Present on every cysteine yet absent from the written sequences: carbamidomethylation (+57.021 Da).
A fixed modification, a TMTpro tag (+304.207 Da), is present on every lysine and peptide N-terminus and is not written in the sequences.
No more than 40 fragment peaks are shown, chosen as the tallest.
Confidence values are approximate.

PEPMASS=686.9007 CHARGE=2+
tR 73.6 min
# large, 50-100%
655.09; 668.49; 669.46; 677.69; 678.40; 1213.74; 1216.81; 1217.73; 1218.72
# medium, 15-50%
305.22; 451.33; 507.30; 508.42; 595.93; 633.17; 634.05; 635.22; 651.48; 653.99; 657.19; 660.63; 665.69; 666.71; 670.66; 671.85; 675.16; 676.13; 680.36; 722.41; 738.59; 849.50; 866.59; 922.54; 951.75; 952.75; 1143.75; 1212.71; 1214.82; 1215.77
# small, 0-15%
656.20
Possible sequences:
#1 SDQSSLK (prob. 0.95)
Theoretical neutral mass: 1371.7855 Da
Matched intensity: 24%
Bond coverage: 4 of 6
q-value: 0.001
Observed mass: 1371.787 Da
Residues the ladder does not order: S1-D2, S5-L6
Peak assignments:
* 451.33 = y(1) +K
* 651.48 = y(3) +SL
* 738.59 = y(4) +S
* 866.59 = y(5) +Q
* 507.30 = b(2) +SD
* 722.41 = b(4) +QS
* 922.54 = b(6) +SL
* 849.50 = y(5)-NH3
* 677.69 = p-H2O++
* 508.42 = b(2) 13C

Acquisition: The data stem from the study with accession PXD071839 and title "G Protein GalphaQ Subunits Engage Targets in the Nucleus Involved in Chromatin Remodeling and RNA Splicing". This sample is of Homo sapiens origin. Sample details: strain: HEK293A; material: cells; extract: streptavidin pulldown of biotinylated proteins; multiplexed conditions: Galphaq(Q209L)-TurboID, Galphaq(wild type)-TurboID, TurboID-CaaX control. Enzymatic digestion was performed using trypsin. MS/MS on Orbitrap Fusion, fragmentation by CID. Expect fragment mass errors of up to 0.5 m/z.